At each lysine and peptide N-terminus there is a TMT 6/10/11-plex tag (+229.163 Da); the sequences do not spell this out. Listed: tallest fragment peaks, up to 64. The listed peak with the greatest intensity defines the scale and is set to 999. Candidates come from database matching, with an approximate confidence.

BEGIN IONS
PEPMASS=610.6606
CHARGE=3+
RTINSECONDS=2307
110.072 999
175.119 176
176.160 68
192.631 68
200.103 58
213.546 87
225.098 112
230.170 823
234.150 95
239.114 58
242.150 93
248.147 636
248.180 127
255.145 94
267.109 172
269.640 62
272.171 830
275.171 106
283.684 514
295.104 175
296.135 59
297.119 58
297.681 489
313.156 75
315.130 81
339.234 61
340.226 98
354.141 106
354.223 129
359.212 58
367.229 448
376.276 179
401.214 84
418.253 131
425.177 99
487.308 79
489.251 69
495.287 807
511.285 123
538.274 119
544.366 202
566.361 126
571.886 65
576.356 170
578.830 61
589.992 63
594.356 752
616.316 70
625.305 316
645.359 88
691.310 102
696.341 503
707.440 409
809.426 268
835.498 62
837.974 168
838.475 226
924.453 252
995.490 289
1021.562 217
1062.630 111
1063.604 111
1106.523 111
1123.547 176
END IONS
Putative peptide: HQVIQADIASHEPR, 99%
Modifications: only the fixed ones
Monoisotopic mass: 1828.9747 Da
Explained intensity: 76%
Bond coverage: 13 of 13
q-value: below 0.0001
Neutral mass: 1828.960 Da
Order not fixed by the main ion series: none
Assigned peaks: 110.072 -> immonium H; 272.171 -> y2; 230.170 -> cleaved tag; 495.287 -> b2; 594.356 -> b3; 248.147 -> b2^2; 696.341 -> y6; 297.681 -> b3^2; 367.229 -> b1; 707.440 -> b4; 625.305 -> y5; 995.490 -> y9; 809.426 -> y7; 924.453 -> y8; 1021.562 -> b7; 175.119 -> y1; 1123.547 -> y10; 267.109 -> int(HE); 418.253 -> b5^2; 354.223 -> b4^2; 566.361 -> a3; 511.285 -> b7^2; 538.274 -> y4; 225.098 -> int(SH); 1106.523 -> y10-17; 354.141 -> int(SHE); 425.177 -> int(ASHE); 255.145 -> y2-17; 242.150 -> int(IQ); 401.214 -> y3; 315.130 -> int(QAD); 313.156 -> y5^2; 835.498 -> b5; 269.640 -> y4^2; 339.234 -> a1; 296.135 -> int(ASH); 200.103 -> int(QA); 239.114 -> int(HE-28)

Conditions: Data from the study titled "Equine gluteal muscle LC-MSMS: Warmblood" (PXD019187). The sample was sourced from Equus caballus. Protease for the digest: trypsin. The mass spectrometer used for acquisition was Q Exactive HF.